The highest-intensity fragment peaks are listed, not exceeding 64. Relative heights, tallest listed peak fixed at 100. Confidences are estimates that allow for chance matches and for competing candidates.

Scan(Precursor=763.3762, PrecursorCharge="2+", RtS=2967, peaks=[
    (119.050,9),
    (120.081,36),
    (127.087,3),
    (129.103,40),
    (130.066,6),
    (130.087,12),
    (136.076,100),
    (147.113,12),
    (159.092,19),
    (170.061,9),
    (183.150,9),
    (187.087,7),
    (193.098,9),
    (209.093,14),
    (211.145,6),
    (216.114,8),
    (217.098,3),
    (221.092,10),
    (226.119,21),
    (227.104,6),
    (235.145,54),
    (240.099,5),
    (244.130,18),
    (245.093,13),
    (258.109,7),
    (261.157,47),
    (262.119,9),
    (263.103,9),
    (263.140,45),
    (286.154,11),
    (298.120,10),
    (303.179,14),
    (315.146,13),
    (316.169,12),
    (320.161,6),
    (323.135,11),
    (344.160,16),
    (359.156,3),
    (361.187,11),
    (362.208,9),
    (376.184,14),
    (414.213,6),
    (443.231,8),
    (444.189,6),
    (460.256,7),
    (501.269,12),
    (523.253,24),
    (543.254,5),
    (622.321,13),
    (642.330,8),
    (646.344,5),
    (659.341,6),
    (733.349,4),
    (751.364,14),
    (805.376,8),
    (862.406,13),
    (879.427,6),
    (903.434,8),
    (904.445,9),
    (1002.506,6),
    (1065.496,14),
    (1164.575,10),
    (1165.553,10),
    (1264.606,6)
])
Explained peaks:
147.113 → y(1)
261.157 → y(2)
376.184 → y(3)
523.253 → y(4)
622.321 → y(5)
751.364 → y(6)
879.427 → y(7)
1065.496 → y(8)
1164.575 → y(9)
263.103 → b(2)
129.103 → y(1)-18
130.087 → y(1)-17
244.130 → y(2)-17
359.156 → y(3)-17
733.349 → y(6)-18
245.093 → b(2)-18
344.160 → b(3)-18
443.231 → b(4)-18
235.145 → YV-28 internal
240.099 → QE-18 internal
258.109 → QE internal
263.140 → YV internal
286.154 → VW internal
315.146 → WQ internal
362.208 → YVV internal
414.213 → VWQ internal
444.189 → WQE internal
543.254 → VWQE internal
120.081 → imm(F)
136.076 → imm(Y)
159.092 → imm(W)
Top hit: (ac)-GYVVWQEVFDNK
Probability: 90%
Mods: acetylation on the N-terminus
Backbone bonds with an ion: 10 of 11
Measured neutral mass: 1524.738 Da

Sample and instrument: The sample was obtained from Homo sapiens. Protein cleavage by trypsin. Fragmentation technique: HCD.